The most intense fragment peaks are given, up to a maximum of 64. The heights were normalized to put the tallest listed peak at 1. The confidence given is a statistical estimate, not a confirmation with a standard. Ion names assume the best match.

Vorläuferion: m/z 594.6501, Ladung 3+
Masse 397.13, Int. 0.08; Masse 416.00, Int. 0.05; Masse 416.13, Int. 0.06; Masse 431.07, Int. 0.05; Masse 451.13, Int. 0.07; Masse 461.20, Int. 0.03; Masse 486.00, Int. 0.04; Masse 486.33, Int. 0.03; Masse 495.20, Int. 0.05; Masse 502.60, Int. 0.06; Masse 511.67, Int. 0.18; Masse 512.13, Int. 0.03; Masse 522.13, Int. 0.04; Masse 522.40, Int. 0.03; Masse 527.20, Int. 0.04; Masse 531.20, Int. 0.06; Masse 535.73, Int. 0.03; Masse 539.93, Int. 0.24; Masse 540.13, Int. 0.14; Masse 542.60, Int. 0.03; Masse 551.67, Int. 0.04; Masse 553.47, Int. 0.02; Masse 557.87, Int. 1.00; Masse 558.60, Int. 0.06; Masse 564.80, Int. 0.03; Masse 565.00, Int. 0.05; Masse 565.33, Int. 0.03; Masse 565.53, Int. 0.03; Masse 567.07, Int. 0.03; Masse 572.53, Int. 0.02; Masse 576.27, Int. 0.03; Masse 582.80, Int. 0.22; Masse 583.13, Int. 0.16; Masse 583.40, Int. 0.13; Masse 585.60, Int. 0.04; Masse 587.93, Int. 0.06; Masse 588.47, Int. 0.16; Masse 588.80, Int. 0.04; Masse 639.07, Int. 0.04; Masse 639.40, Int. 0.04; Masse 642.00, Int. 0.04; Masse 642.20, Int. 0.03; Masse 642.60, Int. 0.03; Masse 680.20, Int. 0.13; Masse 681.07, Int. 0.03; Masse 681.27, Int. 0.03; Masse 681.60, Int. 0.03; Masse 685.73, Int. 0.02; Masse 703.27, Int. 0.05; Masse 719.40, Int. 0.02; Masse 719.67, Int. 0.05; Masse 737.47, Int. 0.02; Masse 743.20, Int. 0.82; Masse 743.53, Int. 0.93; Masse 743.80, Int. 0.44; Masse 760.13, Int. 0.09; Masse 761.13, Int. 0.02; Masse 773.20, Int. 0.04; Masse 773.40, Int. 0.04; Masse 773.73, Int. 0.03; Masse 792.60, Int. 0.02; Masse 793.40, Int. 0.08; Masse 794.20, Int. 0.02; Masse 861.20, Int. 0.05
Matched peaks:
- 703.27: y7+
- 760.13: y8+ +G
- 861.20: y9+ +T
- 567.07: b2+ +[TMTpro]-DF
- 680.20: b3+ +I
- 793.40: b4+ +I
- 511.67: b6++ +QT
- 539.93: b7++ +G
- 681.07: b3+ 13C
- 761.13: y8+ 13C
First choice: [TMTpro]-DFIIQTGDPTGTGR
Estimated probability: 99%
Matched intensity: 14%
Bond coverage: 6 of 13
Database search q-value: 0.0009
From protein: Peptidyl-prolyl cis-trans isomerase-like 4 (PPIL4, Q8WUA2)
Location: 48-61
Organism: Homo sapiens

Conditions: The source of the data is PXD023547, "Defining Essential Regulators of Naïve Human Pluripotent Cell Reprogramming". The biological source of the sample is Homo sapiens. The protease here was trypsin. Spectra from Orbitrap Fusion Lumos, fragmentation method CID. Expect fragment mass errors of up to 0.5 m/z.